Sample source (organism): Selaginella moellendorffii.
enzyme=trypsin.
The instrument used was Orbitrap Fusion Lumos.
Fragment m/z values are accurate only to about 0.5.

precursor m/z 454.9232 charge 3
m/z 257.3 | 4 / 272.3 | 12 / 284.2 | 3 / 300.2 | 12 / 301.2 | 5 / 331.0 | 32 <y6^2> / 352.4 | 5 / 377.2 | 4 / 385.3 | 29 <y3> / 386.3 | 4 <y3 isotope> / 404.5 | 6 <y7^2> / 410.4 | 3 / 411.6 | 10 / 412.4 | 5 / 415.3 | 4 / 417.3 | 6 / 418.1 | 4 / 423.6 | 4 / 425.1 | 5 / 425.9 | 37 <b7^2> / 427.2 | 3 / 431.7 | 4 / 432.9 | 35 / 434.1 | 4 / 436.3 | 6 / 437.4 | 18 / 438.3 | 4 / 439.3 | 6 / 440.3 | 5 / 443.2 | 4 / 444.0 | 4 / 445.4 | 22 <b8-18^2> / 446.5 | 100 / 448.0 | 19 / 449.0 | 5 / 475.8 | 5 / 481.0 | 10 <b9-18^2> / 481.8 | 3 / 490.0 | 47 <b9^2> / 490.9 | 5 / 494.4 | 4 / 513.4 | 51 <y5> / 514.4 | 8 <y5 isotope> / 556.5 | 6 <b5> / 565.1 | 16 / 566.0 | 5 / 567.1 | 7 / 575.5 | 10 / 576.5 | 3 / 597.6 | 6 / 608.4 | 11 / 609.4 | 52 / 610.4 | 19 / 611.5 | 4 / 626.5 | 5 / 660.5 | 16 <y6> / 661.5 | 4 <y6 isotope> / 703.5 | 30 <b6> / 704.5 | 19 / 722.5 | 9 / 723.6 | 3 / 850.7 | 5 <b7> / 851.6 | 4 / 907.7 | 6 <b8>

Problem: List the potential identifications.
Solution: KLQDAFFGAPIR
Estimated confidence: 0.95

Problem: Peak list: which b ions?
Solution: b5, b6, b7, b8 and b9.